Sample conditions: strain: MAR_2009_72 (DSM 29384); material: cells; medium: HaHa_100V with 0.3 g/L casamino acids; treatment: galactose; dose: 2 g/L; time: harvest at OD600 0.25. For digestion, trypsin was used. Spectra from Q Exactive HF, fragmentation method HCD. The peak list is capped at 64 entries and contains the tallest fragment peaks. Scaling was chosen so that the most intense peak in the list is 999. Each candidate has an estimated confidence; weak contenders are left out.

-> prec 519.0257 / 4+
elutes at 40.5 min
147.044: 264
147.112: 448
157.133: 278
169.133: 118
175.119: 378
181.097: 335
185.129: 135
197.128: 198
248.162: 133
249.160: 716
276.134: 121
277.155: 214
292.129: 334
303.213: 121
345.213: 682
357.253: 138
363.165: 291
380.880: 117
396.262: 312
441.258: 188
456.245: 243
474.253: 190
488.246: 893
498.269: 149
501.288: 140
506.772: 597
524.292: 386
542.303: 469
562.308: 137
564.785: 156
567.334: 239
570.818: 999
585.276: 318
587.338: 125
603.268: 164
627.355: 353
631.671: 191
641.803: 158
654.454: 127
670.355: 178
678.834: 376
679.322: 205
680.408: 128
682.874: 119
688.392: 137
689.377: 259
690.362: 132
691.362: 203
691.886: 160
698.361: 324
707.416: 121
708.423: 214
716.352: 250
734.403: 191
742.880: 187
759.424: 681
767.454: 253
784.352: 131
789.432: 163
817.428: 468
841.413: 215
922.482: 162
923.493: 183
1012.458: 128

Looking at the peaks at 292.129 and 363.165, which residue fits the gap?
The peaks are 71.036 apart, matching alanine (A) with residue mass 71.037.

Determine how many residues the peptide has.
It contains 17 residues.

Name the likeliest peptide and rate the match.
YQAIIKPMHEQFIEPTK
Match confidence: very high, 99%

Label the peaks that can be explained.
147.11 = y(1), 248.16 = y(2), 292.13 = b(2), 345.21 = y(3), 363.17 = b(3), 456.25 = y(4)-H2O, 474.25 = y(4), 564.79 = y(9) 2+, 587.34 = y(5), 678.83 = y(11) 2+, 734.40 = y(6), 742.88 = y(12) 2+

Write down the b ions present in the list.
b2 and b3.

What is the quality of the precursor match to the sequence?
Since the calculated m/z is 519.0264, the error works out to -1.3 ppm.

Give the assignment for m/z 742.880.
m/z 742.880 = y(12) 2+; the last 12 residues (KPMHEQFIEPTK), charge 2+.